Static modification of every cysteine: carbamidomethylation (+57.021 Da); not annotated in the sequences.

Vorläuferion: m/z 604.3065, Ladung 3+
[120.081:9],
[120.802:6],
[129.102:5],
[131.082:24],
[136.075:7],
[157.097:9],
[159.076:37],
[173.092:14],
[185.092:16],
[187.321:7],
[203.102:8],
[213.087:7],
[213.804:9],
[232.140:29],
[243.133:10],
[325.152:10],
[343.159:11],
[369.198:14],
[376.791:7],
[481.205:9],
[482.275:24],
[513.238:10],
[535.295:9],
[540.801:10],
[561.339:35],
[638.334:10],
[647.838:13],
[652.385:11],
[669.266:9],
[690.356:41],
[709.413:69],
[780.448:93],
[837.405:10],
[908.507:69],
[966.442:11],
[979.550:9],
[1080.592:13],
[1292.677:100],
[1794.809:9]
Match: SATTASPDTAQAGGILHGR
Match confidence: almost certain, 99%
Modified residues: none
Precursor mass error: +0.4 ppm
Intensity explained: 74%
Bond coverage: 11 of 18
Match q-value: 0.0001
Species: Trichoplusia ni
Precursor neutral mass: 1809.898 Da
Ion assignments:
232.140,y2
369.198,y3
652.385,y6
709.413,y7
780.448,y8
908.507,y9
979.550,y10
1080.592,y11
540.801,y11++
1292.677,y13
690.356,y14++
159.076,b2
638.334,y13-NH3++
343.159,b4-H2O
131.082,a2
157.097,SP-CO internal
173.092,AT internal
185.092,SP internal
203.102,TT internal
213.087,PD internal

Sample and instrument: Species listed for the study: Spodoptera frugiperda and Trichoplusia ni. Experimental condition: strain: High Five; material: cells; extract: tryptic peptides, high pH reversed-phase prefractionated; method: MaxQuant Andromeda peak list, HCD FTMS. Proteins were cut into peptides with trypsin. Note that fragments of known charge are reported as if singly charged.